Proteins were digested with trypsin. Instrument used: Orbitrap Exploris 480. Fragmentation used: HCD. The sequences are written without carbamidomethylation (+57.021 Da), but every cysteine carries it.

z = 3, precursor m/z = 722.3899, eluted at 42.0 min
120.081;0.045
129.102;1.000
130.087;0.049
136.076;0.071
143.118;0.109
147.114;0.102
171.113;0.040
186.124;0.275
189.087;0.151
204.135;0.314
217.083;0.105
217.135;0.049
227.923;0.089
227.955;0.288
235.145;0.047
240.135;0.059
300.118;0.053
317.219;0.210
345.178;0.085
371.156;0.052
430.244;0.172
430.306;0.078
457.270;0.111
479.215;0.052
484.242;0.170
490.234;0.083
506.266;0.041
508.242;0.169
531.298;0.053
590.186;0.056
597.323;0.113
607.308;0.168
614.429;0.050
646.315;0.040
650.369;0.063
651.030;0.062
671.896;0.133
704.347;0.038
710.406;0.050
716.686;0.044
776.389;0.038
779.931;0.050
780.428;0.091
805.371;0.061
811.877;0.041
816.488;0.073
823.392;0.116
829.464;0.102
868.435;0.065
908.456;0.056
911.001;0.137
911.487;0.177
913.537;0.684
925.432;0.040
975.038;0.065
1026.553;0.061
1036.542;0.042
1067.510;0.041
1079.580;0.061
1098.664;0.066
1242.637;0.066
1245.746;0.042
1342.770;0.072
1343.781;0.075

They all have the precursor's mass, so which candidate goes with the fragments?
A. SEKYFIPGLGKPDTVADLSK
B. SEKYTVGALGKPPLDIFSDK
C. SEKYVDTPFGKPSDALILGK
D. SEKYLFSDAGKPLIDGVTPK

Answer: C
Matched b and y fragment ions: 7 for A, 7 for B, 23 for C and 7 for D.

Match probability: 99%
Annotation:
mz,ion
120.081,imm(F)
129.102,y1-H2O
130.087,y1-NH3
136.076,imm(Y)
143.118,internal LG-CO
147.114,y1
171.113,internal LG
186.124,y2-H2O
189.087,a2
204.135,y2
217.083,b2
300.118,internal PSD
317.219,y3
345.178,b3
371.156,internal PSDA
430.244,internal PFGK
430.306,y4
457.270,y9^2
479.215,internal YVDT
484.242,internal PSDAL
490.234,b4-H2O
506.266,internal KYVD
508.242,b4
597.323,internal PSDALI
607.308,b5
614.429,y6
650.369,y18^3
671.896,y13^2
779.931,y15^2
780.428,y15^2+i
805.371,b7-H2O
811.877,b15^2
816.488,y8
823.392,b7
829.464,y16^2
868.435,b16^2
911.001,y17^2
913.537,y9
975.038,y18^2
1067.510,b9
1098.664,y11
1342.770,y13
1343.781,y13+i